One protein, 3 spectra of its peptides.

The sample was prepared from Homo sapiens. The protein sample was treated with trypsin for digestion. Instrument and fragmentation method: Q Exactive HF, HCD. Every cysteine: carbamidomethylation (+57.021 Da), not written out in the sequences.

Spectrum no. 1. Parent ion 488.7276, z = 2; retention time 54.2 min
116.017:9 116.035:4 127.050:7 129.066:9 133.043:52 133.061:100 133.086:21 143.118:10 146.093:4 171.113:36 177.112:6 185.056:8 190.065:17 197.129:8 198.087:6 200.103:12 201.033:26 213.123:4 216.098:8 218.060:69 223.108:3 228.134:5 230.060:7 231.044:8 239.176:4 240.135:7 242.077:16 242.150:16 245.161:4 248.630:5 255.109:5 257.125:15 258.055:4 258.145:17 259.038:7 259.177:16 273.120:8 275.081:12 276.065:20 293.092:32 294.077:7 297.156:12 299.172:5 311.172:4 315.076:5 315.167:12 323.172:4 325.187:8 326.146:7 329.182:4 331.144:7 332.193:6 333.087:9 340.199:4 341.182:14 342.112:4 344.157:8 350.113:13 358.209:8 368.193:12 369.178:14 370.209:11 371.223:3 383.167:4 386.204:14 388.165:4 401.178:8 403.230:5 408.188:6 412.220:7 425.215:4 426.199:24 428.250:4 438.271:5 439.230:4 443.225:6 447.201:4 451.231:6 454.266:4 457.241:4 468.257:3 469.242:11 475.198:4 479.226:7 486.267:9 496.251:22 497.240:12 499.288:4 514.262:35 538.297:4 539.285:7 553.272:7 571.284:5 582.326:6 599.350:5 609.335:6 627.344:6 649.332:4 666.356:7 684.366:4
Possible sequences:
#1 IGAQSGLGCN, 0.99
Fragment ions: y1 = 133.061; y2 = 293.092; y3 = 350.113; b2 = 171.113; b3 = 242.150; b4 = 370.209; b5 = 457.241; b6 = 514.262; b7 = 627.344; b8 = 684.366; y1-NH3 = 116.035; y2-H2O = 275.081; y2-NH3 = 276.065; y3-NH3 = 333.087; b5-H2O = 439.230; b6-H2O = 496.251; b6-NH3 = 497.240; b7-H2O = 609.335; b8-H2O = 666.356; a2 = 143.118; a6 = 486.267; a7 = 599.350; internal GLG = 228.134; internal SGL-H2O = 240.135; internal QSG-H2O = 255.109; internal GAQ = 257.125; internal SGL = 258.145; internal QSG = 273.120; internal SGLG = 315.167; internal LGC = 331.144; internal GAQS = 344.157; internal QSGL = 386.204; internal GLGC = 388.165; C(cam) immonium = 133.043

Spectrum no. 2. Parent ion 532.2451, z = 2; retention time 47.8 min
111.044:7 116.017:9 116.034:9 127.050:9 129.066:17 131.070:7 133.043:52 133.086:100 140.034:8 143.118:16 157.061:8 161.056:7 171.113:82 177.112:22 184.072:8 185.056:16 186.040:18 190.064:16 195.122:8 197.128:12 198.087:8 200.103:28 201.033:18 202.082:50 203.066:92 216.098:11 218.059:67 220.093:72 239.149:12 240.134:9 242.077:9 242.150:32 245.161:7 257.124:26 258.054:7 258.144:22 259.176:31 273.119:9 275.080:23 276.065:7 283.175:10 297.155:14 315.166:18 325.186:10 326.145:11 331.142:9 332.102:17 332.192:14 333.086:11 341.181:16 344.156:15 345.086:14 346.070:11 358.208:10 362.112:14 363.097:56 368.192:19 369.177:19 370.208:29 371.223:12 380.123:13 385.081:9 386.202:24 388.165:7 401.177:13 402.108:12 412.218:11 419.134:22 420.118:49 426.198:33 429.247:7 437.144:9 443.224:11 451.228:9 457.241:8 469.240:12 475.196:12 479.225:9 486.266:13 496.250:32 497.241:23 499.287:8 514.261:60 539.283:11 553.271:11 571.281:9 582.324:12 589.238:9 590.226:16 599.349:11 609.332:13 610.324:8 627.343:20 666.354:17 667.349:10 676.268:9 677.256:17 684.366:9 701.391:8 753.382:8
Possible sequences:
#1 IGAQSGLGCNS, 0.99
Fragment ions: y2 = 220.093; y3 = 380.123; y4 = 437.144; b2 = 171.113; b3 = 242.150; b4 = 370.208; b5 = 457.241; b6 = 514.261; b7 = 627.343; b8 = 684.366; y2-H2O = 202.082; y2-NH3 = 203.066; y3-H2O = 362.112; y3-NH3 = 363.097; y4-H2O = 419.134; y4-NH3 = 420.118; y6-H2O = 589.238; y6-NH3 = 590.226; y7-H2O = 676.268; y7-NH3 = 677.256; b6-H2O = 496.250; b7-H2O = 609.332; b7-NH3 = 610.324; b8-H2O = 666.354; a2 = 143.118; a5 = 429.247; a6 = 486.266; a7 = 599.349; internal GA = 129.066; internal GC-CO = 190.064; internal QS-H2O = 198.087; internal AQ = 200.103; internal QS = 216.098; internal GC = 218.059; internal SGL-H2O = 240.134; internal GAQ = 257.124; internal SGL = 258.144; internal QSG = 273.119; internal CN = 275.080; internal SGLG = 315.166; internal LGC = 331.142; internal GCN = 332.102; internal GAQS = 344.156; internal QSGL = 386.202; internal GLGC = 388.165; C(cam) immonium = 133.043

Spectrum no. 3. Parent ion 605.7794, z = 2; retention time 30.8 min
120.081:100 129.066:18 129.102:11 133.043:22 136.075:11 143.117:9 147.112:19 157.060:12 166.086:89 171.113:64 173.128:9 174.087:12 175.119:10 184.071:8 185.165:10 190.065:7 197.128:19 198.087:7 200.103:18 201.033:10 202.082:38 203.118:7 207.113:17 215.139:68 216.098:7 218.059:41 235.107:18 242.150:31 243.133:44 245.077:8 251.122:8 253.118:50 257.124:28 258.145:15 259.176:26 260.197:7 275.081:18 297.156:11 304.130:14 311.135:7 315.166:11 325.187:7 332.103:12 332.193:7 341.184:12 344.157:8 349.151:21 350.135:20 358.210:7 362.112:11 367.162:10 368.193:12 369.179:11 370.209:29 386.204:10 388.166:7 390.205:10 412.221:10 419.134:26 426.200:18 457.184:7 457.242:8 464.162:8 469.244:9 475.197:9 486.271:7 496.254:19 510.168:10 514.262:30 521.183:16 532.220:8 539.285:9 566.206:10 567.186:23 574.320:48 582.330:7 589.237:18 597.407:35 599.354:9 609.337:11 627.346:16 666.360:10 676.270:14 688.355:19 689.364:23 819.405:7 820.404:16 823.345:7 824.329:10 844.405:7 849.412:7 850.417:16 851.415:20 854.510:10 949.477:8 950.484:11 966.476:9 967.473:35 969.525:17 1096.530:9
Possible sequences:
#1 IGAQSGLGCNSF, 0.99
Fragment ions: y1 = 166.086; y2 = 253.118; y3 = 367.162; b2 = 171.113; b3 = 242.150; b4 = 370.209; b5 = 457.242; b6 = 514.262; b7 = 627.346; b9 = 844.405; y2-H2O = 235.107; y3-H2O = 349.151; y3-NH3 = 350.135; y4-NH3 = 510.168; y5-H2O = 566.206; y5-NH3 = 567.186; y8-H2O = 823.345; y8-NH3 = 824.329; b6-H2O = 496.254; b7-H2O = 609.337; b8-H2O = 666.360; a2 = 143.117; a7 = 599.354; internal GAQ = 257.124; internal SGL = 258.145; internal SGLG = 315.166; internal GCN = 332.103; internal GAQS = 344.157; internal CNS = 362.112; internal QSGL = 386.204; internal GLGC = 388.166; internal GCNS = 419.134; F immonium = 120.081; C(cam) immonium = 133.043

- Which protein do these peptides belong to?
  Natriuretic peptides A (NPPA, P01160).

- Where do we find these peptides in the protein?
  IGAQSGLGCN (138-147), IGAQSGLGCNS (138-148), IGAQSGLGCNSF (138-149).

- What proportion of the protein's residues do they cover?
  12 of 151 amino acid residues (8%).